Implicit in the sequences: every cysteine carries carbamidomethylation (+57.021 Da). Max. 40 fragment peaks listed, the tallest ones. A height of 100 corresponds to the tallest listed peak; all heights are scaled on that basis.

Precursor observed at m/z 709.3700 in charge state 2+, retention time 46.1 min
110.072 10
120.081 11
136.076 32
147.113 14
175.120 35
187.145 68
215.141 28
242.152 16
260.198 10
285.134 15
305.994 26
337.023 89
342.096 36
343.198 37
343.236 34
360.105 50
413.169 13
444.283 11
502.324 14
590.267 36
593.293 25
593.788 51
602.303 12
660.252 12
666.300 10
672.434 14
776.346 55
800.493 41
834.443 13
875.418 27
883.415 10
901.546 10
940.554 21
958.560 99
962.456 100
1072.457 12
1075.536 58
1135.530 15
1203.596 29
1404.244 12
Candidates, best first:
- TLQLSVWHYDR (prob. 99%)
Explained intensity: 51%
Neutral mass: 1416.725 Da
Fragment ions: 110.072 H immonium, 136.076 Y immonium, 175.120 y1+, 187.145 a2+, 215.141 b2+, 242.152 internal LQ, 343.198 b3+, 590.267 y4+, 593.293 y9-H2O++, 593.788 y9-NH3++, 602.303 y9++, 776.346 y5+, 875.418 y6+, 962.456 y7+, 1075.536 y8+, 1203.596 y9+

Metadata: Sample organism: Homo sapiens. Cleaved with trypsin. Fragmentation mode: HCD.